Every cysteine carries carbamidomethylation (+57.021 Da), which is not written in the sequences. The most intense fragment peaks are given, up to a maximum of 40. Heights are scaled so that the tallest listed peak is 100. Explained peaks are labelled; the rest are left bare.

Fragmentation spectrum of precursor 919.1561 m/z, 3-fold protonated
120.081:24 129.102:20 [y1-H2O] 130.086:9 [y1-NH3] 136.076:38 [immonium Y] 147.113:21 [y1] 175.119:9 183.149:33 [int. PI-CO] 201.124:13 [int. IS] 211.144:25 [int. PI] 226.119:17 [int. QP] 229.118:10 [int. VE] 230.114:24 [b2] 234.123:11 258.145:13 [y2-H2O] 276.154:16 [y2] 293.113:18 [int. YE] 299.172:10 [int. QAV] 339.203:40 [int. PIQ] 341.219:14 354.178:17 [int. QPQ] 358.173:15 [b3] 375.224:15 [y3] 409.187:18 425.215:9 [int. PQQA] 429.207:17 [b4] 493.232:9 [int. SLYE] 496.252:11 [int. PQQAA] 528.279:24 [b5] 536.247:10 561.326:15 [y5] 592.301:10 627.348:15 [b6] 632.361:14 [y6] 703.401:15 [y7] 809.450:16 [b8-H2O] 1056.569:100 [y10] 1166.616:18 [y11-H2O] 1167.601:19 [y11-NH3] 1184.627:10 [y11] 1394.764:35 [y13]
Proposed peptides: {"TQQAVVISLYEEPIQPQQAASVVEK": 0.99}
Theoretical neutral mass: 2754.4440 Da; Matched intensity: 88%; Bonds covered: 14 of 24; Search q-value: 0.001; Measured neutral mass: 2754.446 Da; Order not fixed by the main ion series: T1-Q2, I7-E12, P13-I14, P16-Q18, S21-V22

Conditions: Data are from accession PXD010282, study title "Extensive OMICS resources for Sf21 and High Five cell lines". The study's record names Spodoptera frugiperda and Trichoplusia ni. Protein cleavage by trypsin. Fragments with a clear isotope pattern were recalculated as singly charged ions.